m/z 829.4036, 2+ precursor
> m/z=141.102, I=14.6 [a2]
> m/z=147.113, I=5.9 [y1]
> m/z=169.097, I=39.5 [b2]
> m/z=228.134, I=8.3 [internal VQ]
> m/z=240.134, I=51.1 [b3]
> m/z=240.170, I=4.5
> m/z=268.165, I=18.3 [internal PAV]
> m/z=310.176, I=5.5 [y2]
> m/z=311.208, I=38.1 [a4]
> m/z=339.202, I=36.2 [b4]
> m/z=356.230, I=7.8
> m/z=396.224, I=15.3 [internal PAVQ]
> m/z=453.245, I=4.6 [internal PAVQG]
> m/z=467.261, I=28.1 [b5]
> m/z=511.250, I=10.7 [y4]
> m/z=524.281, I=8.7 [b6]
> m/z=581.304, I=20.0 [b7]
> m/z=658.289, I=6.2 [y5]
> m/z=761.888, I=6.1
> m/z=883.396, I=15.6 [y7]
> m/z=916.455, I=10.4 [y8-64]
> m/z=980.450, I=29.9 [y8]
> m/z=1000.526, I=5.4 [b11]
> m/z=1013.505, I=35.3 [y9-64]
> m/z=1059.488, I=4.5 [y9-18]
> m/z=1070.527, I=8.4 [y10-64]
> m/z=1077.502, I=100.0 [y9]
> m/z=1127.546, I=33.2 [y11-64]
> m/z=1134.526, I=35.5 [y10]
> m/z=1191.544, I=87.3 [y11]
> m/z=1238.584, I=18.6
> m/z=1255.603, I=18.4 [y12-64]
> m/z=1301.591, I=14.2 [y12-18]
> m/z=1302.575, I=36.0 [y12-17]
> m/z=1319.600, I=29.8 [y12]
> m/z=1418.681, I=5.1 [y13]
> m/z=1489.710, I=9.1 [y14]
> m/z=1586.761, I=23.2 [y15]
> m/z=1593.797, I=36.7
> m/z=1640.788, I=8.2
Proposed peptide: APAVQGGPPPQM[+15.9949]SNYK - almost certain, 99%
PTMs: oxidation on M12
Molecular formula: C72H112N20O23S
Source protein: Zinc finger CCCH domain-containing protein 14-like (LOC104229703, A0A1U7WTR3)

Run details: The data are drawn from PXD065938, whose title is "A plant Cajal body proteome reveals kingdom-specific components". Sampled organism(s): Nicotiana benthamiana. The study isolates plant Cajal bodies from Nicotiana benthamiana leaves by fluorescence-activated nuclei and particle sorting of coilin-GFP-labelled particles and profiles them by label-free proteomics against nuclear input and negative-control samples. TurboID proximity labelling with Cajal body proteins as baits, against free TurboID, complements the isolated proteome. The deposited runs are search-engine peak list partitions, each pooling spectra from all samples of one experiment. Sample conditions: material: leaf nuclear fractions and isolated Cajal bodies; extract: fluorescence-activated sorted nuclei and particles, crosslink reversed; method: label-free, Orbitrap Exploris 480, top20 HCD; pooled peak list. The proteins had been digested by trypsin. The software merged each recognised isotope cluster into one peak at charge 1.